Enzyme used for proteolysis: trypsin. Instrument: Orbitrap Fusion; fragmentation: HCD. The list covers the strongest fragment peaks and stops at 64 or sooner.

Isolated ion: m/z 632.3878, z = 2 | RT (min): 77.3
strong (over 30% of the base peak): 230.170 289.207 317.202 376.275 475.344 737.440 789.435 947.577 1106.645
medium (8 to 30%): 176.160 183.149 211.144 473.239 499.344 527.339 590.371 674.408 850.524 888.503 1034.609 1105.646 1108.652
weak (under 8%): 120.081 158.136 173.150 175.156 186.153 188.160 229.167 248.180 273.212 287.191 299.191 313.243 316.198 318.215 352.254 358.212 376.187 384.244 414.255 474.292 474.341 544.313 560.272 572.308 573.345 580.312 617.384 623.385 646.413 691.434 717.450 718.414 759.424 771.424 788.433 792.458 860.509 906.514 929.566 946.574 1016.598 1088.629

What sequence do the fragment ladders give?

The precursor appears at m/z 632.3878 with charge 2+; its neutral mass is 1262.761 Da.

The y series is read from the C-terminus and starts from water plus a proton (19.018):
y1 376.275: +357.257 = K(+229.16)
y2 475.344: +99.069 = V
y3 590.371: +115.027 = D
y4 737.440: +147.069 = F
y5 850.524: +113.084 = L/I
y6 947.577: +97.053 = P
MH+ exceeds the last y ion by 316.19, corresponding to S with the terminal +229.16

For the b series, read from the N-terminus and start from a proton (1.007):
b1 317.202: +316.195 = S with the terminal +229.16
b2 414.255: +97.053 = P
b3 527.339: +113.084 = L/I
b4 674.408: +147.069 = F
b5 789.435: +115.027 = D
b6 888.503: +99.068 = V
End of the b ladder to MH+ - H2O: 357.25 = K(+229.16)

The matched peptide reads (+229.16)-SPLFDVK(+229.16) and has a calculated mass of 1262.764 Da. Telling L from I takes more than these masses.

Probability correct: 99%
Fragment assignments: 376.275: y1, 475.344: y2, 590.371: y3, 737.440: y4, 850.524: y5, 947.577: y6, 474.292: y6^2+, 317.202: b1, 414.255: b2, 527.339: b3, 674.408: b4, 789.435: b5, 888.503: b6, 573.345: y3-NH3, 929.566: y6-H2O, 771.424: b5-H2O, 289.207: a1, 499.344: a3, 646.413: a4, 860.509: a6, 623.385: precursor-H2O^2+, 183.149: internal PL-CO, 211.144: internal PL, 358.212: internal PLF, 376.187: internal LFD, 473.239: internal PLFD, 572.308: internal PLFDV, 120.081: imm F, 230.170: intact tag